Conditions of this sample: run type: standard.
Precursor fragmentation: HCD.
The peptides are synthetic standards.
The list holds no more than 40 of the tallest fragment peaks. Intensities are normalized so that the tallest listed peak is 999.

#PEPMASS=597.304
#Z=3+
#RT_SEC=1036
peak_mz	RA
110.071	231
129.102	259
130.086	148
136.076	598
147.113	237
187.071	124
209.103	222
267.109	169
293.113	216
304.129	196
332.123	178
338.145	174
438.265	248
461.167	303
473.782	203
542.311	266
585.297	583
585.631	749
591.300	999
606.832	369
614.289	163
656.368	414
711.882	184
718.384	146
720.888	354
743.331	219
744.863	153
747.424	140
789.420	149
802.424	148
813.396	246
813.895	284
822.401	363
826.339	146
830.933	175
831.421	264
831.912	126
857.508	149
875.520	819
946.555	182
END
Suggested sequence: EGYEVEHAPAGRPIHK
Confidence: 0.99
Molecular formula: C79H120N24O24
Monoisotopic mass: 1788.8907 Da
Share of listed intensity explained: 74%
Bond coverage: 9 of 15
Residues whose order the peaks leave open: P9-H15
Matched peaks:
147.11 y1 +K
875.52 y8
438.27 y8^2
946.56 y9 +A
473.78 y9^2
542.31 y10^2 +H
606.83 y11^2 +E
656.37 y12^2 +V
720.89 y13^2 +E
802.42 y14^2 +Y
830.93 y15^2 +G
187.07 b2 +EG
822.40 b15^2
129.10 y1-H2O
130.09 y1-NH3
711.88 y13-H2O^2
332.12 b3-H2O
461.17 b4-H2O
826.34 b7-H2O
744.86 b14-H2O^2
813.40 b15-H2O^2
813.90 b15-NH3^2
591.30 parent-H2O^3
209.10 HA internal
267.11 EH internal
293.11 YE internal
338.15 EHA internal
110.07 imm H
136.08 imm Y